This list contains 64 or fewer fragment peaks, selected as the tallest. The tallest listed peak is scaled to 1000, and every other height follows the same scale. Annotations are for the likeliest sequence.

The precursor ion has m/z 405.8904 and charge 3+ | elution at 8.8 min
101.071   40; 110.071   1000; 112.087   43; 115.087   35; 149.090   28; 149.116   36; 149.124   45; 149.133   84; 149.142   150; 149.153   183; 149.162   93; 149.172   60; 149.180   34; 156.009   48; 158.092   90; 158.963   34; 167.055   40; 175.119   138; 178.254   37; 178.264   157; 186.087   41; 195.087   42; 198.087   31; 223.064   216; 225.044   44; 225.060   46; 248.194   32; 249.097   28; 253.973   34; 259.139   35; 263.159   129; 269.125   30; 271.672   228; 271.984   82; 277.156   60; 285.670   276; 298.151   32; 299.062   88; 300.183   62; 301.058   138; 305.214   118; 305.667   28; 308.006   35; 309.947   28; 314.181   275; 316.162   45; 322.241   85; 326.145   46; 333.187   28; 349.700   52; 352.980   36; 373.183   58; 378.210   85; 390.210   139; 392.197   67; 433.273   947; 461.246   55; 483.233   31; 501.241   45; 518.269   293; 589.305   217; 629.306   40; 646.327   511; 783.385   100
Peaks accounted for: y1 +R (175.119); y3 +GT (333.187); y4 +G (390.210); y5 +A (461.246); y6 +G (518.269); y7 +A (589.305); y8 +G (646.327); y9 +H (783.385); y9(2+) (392.197); b1 +[+304.2071]-Q (433.273); b2(2+) +H (285.670); b3(2+) +G (314.181); b4(2+) +A (349.700); b5(2+) +G (378.210); y1-17 (158.092); y2-17 (259.139); y3-17 (316.162); y4-17 (373.183); y6-17 (501.241); y8-17 (629.306); b2-17(2+) (277.156); b3-17(2+) (305.667); int GAG (186.087); int HG (195.087); Imm-Q (101.071); Imm-H (110.071); Imm-R-17 (112.087); cleaved tag (305.214)
Candidate: [+304.2071]-QHGAGAGGTR [99%]
PTMs: a TMTpro tag on the N-terminus
Calculated mass: 1214.6441 Da
Error: +4.4 ppm
Share of listed intensity explained: 66%
Cleavages seen: 8 of 9
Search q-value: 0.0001
From protein: 5-aminolevulinate synthase, non-specific, mitochondrial (Alas1, Q8VC19)
Location: 274-283
Observed mass: 1214.649 Da

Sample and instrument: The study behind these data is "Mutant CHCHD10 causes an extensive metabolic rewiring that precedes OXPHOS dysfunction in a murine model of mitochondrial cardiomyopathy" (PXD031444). Organism(s): Mus musculus. Recorded for this sample: material: heart. The sample was digested using trypsin. Instrument: Orbitrap Fusion Lumos, HCD.